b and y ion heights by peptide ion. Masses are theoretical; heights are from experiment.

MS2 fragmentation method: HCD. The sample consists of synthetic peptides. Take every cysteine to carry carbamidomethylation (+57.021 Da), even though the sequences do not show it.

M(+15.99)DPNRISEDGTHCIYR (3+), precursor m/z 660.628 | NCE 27
175.119	19	y1
263.070	25	b2
338.182	11	y2
374.682	63	y5²⁺
425.205	12	y6²⁺
451.266	13	y3
453.716	99	y7²⁺
480.216	4	b8²⁺
511.230	36	y8²⁺
566.240	5	b10²⁺
611.297	55	y4
619.267	8	y10²⁺
675.809	8	y11²⁺
685.294	10	b12²⁺
743.350	9	b6
748.356	30	y5
765.309	11	b13²⁺
810.881	7	y13²⁺
821.851	7	b14²⁺
849.404	5	y6
859.407	100	y14²⁺
903.383	10	b15²⁺
906.425	13	y7
916.921	9	y15²⁺
959.425	12	b8
1074.452	31	b9
1150.495	7	y9
1232.521	13	b11

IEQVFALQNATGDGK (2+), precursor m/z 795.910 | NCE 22
147.113	2	y1
204.134	14	y2
243.134	17	b2
319.161	6	y3
371.193	65	b3
376.183	18	y4
470.261	40	b4
477.230	20	y5
487.749	1	y10²⁺
548.267	11	y6
561.283	2	y11²⁺
610.817	2	y12²⁺
617.329	24	b5
662.310	30	y7
674.846	41	y13²⁺
688.366	28	b6
739.368	7	y14²⁺
790.369	44	y8
801.451	21	b7
903.453	50	y9
929.509	10	b8
974.490	66	y10
1043.552	3	b9
1114.589	9	b10
1121.559	100	y11
1215.637	6	b11
1220.627	28	y12
1272.658	1	b12
1348.686	11	y13
1387.685	5	b13
1444.707	1	b14
1477.728	1	y14

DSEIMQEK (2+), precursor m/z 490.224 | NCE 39
147.113	100	y1
203.066	37	b2
276.155	43	y2
332.109	8	b3
404.214	25	y3
535.254	81	y4
648.339	33	y5
777.381	5	y6

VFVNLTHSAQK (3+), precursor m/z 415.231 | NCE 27
147.113	23	y1
247.144	66	b2
275.171	5	y2
285.653	6	y5²⁺
336.177	9	y6²⁺
346.208	12	y3
346.213	12	b3
392.719	17	y7²⁺
433.241	32	y4
449.741	76	y8²⁺
449.743	76	b8²⁺
499.275	100	y9²⁺
570.299	43	y5
572.809	55	y10²⁺
671.347	82	y6
784.431	44	y7
898.474	73	y8
898.478	73	b8
997.543	3	y9

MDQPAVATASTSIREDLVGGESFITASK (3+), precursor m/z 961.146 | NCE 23
147.113	5	y1
234.145	6	y2
247.075	20	b2
305.182	7	y3
375.133	64	b3
406.230	12	y4
543.223	15	b5
642.292	20	b6
713.329	8	b7
753.414	6	y7
804.915	3	y15²⁺
814.376	5	b8
861.457	7	y16²⁺
882.457	4	y8
893.936	5	b17²⁺
904.973	6	y17²⁺
939.478	9	y9
955.497	50	y18²⁺
971.981	4	b19²⁺
996.500	34	y10
999.013	15	y19²⁺
1034.531	23	y20²⁺
1085.055	52	y21²⁺
1095.568	8	y11
1120.574	83	y22²⁺
1170.108	21	y23²⁺
1205.627	17	y24²⁺
1254.153	100	y25²⁺

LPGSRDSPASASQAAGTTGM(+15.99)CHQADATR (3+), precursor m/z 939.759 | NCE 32
175.119	28	y1
347.204	100	y3
399.696	15	y7²⁺
462.231	35	y4
479.712	20	y8²⁺
520.262	32	b11²⁺
533.268	58	y5
563.778	24	b12²⁺
581.740	43	y10²⁺
626.326	21	b6
627.807	64	b13²⁺
632.264	26	y11²⁺
661.326	42	y6
663.326	61	b14²⁺
682.788	23	y12²⁺
698.844	22	b15²⁺
711.298	44	y13²⁺
713.358	17	b7
746.817	21	y14²⁺
798.385	39	y7
958.416	56	y8
968.480	22	b10
1039.517	41	b11
1126.549	49	b12
1162.473	45	y10
1236.037	23	b25²⁺
1254.607	25	b13
1325.644	28	b14
1396.682	32	b15
1421.590	38	y13

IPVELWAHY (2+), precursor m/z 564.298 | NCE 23
182.081	17	y1
211.144	8	b2
310.213	3	b3
319.140	3	y2
390.177	2	y3
439.255	4	b4
459.229	3	y7²⁺
473.761	16	b8²⁺
507.756	100	y8²⁺
552.339	2	b5
576.257	5	y4
689.341	5	y5
738.419	1	b6
809.456	3	b7
818.383	14	y6
917.452	19	y7
1014.504	15	y8

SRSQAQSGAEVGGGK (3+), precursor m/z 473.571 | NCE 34
131.081	16	y3²⁺
147.113	100	y1
204.134	42	y2
244.140	10	b2
261.156	15	y3
318.177	61	y4
417.246	38	y5
459.231	58	b4
530.268	52	b5
546.288	30	y6
617.325	26	y7
658.327	26	b6
674.347	37	y8
761.379	46	y9